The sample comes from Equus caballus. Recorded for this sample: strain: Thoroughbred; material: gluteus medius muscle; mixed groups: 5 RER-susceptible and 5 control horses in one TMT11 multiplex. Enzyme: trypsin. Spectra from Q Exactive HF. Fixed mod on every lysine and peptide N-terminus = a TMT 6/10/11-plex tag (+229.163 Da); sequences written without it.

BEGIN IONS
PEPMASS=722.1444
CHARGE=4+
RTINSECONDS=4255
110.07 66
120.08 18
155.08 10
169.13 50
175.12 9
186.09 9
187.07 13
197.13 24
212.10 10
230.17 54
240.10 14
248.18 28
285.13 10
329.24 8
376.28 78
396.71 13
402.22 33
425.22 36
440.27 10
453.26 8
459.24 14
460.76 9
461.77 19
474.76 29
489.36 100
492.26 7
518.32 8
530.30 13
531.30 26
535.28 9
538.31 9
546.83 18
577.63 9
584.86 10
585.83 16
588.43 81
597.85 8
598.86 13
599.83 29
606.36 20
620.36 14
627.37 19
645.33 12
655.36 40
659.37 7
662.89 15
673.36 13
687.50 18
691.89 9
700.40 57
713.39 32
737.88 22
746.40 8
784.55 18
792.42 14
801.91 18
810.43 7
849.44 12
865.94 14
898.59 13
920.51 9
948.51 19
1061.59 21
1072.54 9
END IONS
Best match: GDGPVHGVIHFEQQQEGGPVVLK
Match confidence: very high, 99%
Explained intensity: 70%; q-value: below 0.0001; Protein: Superoxide dismutase [Cu-Zn] (SOD1, P00443); Position in protein: 11-33; Species: Equus caballus; Measured neutral mass: 2884.548 Da; Residues the ladder does not order: G1-D2, P4-V5, Q15-E16
Interpreted peaks:
376.28	y1
489.36	y2
588.43	y3
687.50	y4
784.55	y5
898.59	y7
402.22	b2
459.24	b3
655.36	b5
792.42	b6
396.71	b6++
849.44	b7
425.22	b7++
948.51	b8
474.76	b8++
1061.59	b9
531.30	b9++
599.83	b10++
673.36	b11++
737.88	b12++
492.26	b12+++
801.91	b13++
865.94	b14++
577.63	b14+++
627.37	a5
920.51	a8
155.08	int(GP)
169.13	int(PV-CO)
187.07	int(EG)
197.13	int(PV)
212.10	int(GGP)
285.13	int(HF)
110.07	immonium H
120.08	immonium F
230.17	cleaved tag